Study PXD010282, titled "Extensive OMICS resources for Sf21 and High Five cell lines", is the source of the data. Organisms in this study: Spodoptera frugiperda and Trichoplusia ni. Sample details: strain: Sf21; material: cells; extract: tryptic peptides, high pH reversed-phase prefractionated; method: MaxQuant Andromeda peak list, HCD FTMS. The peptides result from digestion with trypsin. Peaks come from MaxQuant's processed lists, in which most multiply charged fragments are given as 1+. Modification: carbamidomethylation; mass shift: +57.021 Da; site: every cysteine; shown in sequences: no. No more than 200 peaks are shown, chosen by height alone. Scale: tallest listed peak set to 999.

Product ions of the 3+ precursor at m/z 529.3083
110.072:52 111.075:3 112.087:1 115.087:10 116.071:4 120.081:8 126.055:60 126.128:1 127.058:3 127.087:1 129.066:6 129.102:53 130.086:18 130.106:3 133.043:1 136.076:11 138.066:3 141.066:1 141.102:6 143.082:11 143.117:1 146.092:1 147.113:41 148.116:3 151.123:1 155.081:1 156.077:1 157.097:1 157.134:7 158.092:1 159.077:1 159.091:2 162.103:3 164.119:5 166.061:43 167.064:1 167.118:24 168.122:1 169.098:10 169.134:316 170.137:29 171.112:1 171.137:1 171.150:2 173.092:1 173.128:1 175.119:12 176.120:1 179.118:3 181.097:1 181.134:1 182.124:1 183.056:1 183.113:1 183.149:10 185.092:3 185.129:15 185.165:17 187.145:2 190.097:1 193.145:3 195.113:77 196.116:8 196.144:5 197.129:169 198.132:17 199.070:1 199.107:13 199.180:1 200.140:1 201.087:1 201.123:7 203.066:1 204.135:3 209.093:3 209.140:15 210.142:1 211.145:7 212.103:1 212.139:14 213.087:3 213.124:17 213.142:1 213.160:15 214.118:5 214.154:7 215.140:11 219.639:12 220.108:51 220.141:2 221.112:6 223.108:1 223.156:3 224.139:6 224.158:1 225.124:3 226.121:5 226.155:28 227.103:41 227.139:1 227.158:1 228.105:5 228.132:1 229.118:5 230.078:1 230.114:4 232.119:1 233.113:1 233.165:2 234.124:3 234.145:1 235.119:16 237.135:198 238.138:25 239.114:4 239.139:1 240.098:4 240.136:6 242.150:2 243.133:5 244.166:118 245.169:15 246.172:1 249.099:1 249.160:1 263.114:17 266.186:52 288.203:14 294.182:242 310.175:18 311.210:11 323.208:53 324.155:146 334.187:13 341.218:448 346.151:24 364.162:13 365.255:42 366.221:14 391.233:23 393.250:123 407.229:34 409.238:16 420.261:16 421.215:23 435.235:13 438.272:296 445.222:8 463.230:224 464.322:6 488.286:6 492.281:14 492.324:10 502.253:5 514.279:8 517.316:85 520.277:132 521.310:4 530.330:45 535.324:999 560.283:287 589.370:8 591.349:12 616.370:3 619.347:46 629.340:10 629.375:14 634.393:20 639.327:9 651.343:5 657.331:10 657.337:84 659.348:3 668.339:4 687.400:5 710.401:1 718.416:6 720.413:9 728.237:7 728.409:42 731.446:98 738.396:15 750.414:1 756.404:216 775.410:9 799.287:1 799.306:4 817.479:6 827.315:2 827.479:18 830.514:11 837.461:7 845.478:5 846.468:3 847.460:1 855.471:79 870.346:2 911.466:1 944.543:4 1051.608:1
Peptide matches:
1) VHPEPPVVPVPPPPK: 0.99
Formula: C77H120N18O18 | Calculated monoisotopic mass: 1584.9028 Da | Precursor error: +0.2 ppm | Intensity explained: 83% | From protein: La-related protein 1 isoform X1 (LOC118281112, A0A9R0E1W7) | Precursor neutral mass: 1584.903 Da | Order not fixed by the main ion series: V1-H2
Ion assignments: H immonium at 110.072 | H immonium 13C at 111.075 | y(1)-H2O at 129.102 | y(1)-NH3 at 130.086 | y(1)-H2O 13C at 130.106 | y(1) at 147.113 | y(1) 13C at 148.116 | internal-PP-CO at 167.118 | internal-PP-CO 13C at 168.122 | internal-PV-CO at 169.134 | internal-PV-CO 13C at 170.137 | y(3)++ at 171.112 | internal-PP at 195.113 | internal-PP 13C at 196.116 | internal-PV at 197.129 | internal-PV 13C at 198.132 | internal-PE-CO at 199.107 | internal-PE-H2O at 209.093 | a(2) at 209.140 | a(2) 13C at 210.142 | y(4)++ at 219.639 | y(4)++ 13C at 220.141 | y(2)-H2O at 226.155 | internal-PE at 227.103 | y(2)-NH3 at 227.139 | y(2)-H2O 13C at 227.158 | internal-PE 13C at 228.105 | b(4)++ at 232.119 | internal-HP at 235.119 | b(2) at 237.135 | b(2) 13C at 238.138 | b(2) 13C2 at 239.139 | y(2) at 244.166 | y(2) 13C at 245.169 | y(2) 13C2 at 246.172 | internal-PPV at 294.182 | y(3)-H2O at 323.208 | internal-PEP at 324.155 | b(3) at 334.187 | y(3) at 341.218 | internal-HPE-H2O at 346.151 | internal-HPE at 364.162 | internal-PVPP at 391.233 | internal-PPVV at 393.250 | y(4)-H2O at 420.261 | a(4) at 435.235 | y(4) at 438.272 | b(4)-H2O at 445.222 | b(4) at 463.230 | internal-PVPPP at 488.286 | internal-PEPPV at 520.277 | y(5) at 535.324 | b(5) at 560.283 | internal-PPVVPV at 589.370 | internal-PEPPVV at 619.347 | a(6) at 629.340 | y(6) at 634.393 | b(6)-H2O at 639.327 | b(6) at 657.337 | b(14)++ at 720.413 | a(7) at 728.409 | y(7) at 731.446 | b(7)-H2O at 738.396 | b(7) at 756.404 | a(8) at 827.479 | y(8) at 830.514 | b(8)-H2O at 837.461 | b(8) at 855.471